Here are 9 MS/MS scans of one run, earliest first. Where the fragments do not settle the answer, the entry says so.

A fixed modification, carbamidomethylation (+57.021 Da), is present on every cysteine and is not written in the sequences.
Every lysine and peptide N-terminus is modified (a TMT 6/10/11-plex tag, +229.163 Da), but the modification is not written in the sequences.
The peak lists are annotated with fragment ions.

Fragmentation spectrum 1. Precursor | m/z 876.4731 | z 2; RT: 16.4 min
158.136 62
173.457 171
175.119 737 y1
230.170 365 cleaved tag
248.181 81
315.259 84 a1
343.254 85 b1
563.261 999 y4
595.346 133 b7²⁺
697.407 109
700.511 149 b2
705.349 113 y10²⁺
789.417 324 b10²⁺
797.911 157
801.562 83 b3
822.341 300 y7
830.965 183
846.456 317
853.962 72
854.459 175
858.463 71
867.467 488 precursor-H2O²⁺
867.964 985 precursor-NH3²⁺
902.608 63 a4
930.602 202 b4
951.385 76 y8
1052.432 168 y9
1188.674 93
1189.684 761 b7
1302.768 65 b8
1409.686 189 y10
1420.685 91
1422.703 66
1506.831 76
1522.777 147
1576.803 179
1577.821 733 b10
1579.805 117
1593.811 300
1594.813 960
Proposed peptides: {"LKTEGSDLCDR": "secure, 99%"}
Molecular formula: C67[13C]8H128N18[15N]2O25S
Monoisotopic mass: 1750.9289 Da
Explained intensity: 67%
Precursor neutral mass: 1750.932 Da
Stretches of unproven order: G5-D7, C9-D10

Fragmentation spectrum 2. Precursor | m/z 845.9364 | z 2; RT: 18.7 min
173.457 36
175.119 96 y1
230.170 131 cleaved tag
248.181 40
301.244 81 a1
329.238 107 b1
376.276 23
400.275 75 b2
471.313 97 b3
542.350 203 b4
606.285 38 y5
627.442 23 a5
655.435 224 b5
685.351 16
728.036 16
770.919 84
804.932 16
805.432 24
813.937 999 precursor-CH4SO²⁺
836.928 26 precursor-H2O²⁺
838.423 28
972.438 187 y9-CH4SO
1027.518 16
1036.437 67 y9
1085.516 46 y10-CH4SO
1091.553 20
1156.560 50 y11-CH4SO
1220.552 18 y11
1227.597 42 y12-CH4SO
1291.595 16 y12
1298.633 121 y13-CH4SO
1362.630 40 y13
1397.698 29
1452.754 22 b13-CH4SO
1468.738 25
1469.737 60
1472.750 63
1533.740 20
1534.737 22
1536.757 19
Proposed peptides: {"VAAALPGM(ox)ESTQDR": "secure, 99%"}
Molecular formula: C67[13C]4H120N19[15N]O25S
Monoisotopic mass: 1689.8559 Da
Explained intensity: 83%
Precursor neutral mass: 1689.858 Da
Stretches of unproven order: P6-E9, S10-D13

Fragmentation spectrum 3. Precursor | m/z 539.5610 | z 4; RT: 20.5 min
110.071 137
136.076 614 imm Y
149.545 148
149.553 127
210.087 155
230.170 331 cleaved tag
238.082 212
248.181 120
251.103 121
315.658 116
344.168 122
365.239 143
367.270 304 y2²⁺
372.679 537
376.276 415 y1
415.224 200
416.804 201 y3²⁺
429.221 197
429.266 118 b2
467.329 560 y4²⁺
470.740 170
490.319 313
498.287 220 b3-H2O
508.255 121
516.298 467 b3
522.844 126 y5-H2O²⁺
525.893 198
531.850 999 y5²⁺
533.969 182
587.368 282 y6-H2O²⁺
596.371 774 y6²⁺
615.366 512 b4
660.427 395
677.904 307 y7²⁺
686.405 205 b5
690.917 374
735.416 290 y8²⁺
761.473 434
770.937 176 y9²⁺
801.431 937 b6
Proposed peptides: {"QASVADYEETVKK": "secure, 99%"}
Molecular formula: C87[13C]12H162N19[15N]3O30
Monoisotopic mass: 2154.2141 Da
Explained intensity: 63%
Precursor neutral mass: 2154.215 Da
Stretches of unproven order: Q1-A2

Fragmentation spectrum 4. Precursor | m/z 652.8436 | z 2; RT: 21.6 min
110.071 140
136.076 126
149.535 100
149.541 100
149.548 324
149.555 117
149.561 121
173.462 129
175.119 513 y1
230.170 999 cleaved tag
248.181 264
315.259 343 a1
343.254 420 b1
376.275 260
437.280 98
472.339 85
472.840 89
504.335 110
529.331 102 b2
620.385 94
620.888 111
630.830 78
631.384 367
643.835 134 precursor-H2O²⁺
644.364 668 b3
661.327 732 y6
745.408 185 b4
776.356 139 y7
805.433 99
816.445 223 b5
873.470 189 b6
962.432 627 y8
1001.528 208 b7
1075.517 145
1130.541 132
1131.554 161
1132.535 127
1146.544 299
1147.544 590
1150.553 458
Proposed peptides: {"LWDTAGQER": "uncertain, 50%", "IWDTAGQER": "uncertain, 50%"}
Mass alone cannot separate the I and L versions.
Precursor neutral mass: 1303.673 Da

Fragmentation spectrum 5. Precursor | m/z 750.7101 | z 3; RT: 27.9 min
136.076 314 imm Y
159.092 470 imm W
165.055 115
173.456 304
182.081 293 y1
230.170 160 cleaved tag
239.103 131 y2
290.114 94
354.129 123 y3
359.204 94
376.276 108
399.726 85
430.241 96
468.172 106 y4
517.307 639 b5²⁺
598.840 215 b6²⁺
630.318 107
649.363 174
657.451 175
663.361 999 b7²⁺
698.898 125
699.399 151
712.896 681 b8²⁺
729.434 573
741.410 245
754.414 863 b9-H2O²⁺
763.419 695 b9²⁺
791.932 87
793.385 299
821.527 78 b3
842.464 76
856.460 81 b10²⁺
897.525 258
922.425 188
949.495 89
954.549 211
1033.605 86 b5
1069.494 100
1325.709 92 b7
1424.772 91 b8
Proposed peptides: {"AKYPDYEVTWANDGY": "secure, 99%"}
Molecular formula: C99[13C]8H150N20[15N]2O31
Monoisotopic mass: 2249.1046 Da
Explained intensity: 62%
Precursor neutral mass: 2249.108 Da
Stretches of unproven order: A1-Y3, P4-D5

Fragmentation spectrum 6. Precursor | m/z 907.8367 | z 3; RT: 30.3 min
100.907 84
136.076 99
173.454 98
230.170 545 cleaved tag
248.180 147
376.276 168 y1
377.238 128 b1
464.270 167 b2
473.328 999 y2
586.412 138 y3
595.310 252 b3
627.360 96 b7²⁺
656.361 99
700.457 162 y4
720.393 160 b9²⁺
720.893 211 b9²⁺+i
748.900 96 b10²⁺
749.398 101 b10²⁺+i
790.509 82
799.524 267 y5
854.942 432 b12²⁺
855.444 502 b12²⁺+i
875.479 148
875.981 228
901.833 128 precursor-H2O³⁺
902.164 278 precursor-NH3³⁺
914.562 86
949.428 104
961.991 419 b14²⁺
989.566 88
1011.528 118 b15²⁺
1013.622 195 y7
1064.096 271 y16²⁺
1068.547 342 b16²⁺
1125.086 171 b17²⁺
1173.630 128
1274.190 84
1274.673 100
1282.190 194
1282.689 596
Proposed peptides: {"FSMPGFKGEGPDVDVNLPK": "secure, 99%"}
Molecular formula: C116[13C]12H200N25[15N]3O34S
Monoisotopic mass: 2720.4816 Da
Explained intensity: 73%
Precursor neutral mass: 2720.488 Da
Stretches of unproven order: P4-K7, G8-E9, P11-D12, V13-D14

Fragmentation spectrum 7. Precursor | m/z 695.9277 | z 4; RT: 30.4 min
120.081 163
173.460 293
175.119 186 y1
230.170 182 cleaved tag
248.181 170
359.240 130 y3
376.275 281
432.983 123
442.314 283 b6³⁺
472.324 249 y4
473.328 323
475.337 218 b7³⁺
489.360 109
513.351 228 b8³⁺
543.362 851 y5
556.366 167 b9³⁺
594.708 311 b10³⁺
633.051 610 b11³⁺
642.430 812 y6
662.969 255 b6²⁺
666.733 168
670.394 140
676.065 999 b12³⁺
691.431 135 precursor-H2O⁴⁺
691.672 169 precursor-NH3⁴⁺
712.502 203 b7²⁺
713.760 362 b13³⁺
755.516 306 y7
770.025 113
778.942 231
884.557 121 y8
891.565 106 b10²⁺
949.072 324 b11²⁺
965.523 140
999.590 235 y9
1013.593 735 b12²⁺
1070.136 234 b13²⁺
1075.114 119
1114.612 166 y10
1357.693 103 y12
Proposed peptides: {"KGKLPIVNEDDELVAIIAR": "secure, 99%"}
Molecular formula: C117[13C]12H221N28[15N]3O35
Monoisotopic mass: 2779.6780 Da
Explained intensity: 79%
Precursor neutral mass: 2779.682 Da
Stretches of unproven order: K1-I6, I17-A18

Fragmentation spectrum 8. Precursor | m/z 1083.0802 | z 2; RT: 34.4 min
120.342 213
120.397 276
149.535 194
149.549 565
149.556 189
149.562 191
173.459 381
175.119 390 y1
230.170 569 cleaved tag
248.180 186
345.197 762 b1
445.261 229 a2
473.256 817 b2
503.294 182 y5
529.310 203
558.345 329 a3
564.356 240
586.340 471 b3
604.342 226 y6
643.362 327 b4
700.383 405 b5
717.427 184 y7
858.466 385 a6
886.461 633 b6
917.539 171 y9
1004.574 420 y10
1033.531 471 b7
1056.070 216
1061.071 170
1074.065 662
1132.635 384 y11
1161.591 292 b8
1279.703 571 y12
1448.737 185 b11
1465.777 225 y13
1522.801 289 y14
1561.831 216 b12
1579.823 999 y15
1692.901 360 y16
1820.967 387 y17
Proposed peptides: {"DQLGGWFQSSLLTSVAAR": "secure, 99%"}
Molecular formula: C94[13C]4H154N25[15N]O29
Monoisotopic mass: 2164.1480 Da
Explained intensity: 75%
Precursor neutral mass: 2164.146 Da
Stretches of unproven order: S10-L11, S14-A17

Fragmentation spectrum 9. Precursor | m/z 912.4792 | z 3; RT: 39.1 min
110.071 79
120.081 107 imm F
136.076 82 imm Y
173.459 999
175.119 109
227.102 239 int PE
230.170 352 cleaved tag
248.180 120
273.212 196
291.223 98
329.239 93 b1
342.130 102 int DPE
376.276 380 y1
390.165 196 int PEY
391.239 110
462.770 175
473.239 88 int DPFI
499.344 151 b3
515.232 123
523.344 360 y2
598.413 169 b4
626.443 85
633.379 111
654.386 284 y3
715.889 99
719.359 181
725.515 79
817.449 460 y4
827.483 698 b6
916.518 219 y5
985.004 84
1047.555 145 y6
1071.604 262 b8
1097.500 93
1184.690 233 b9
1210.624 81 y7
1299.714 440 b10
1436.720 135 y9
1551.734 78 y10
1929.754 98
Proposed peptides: {"VVAVNDPFIDPEYMVYMFK": "secure, 99%"}
Molecular formula: C124[13C]8H197N23[15N]2O33S2
Monoisotopic mass: 2734.4156 Da
Explained intensity: 65%
Precursor neutral mass: 2734.416 Da
Stretches of unproven order: V2-A3, N5-D6, P7-F8, P11-E12

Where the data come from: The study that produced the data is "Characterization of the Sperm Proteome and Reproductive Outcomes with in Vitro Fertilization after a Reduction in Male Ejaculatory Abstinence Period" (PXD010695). The sample was taken from Homo sapiens. Experimental condition: material: sperm from semen; clinical group: normal. Proteolysis: trypsin. Recorded with HCD fragmentation (instrument: Orbitrap Fusion).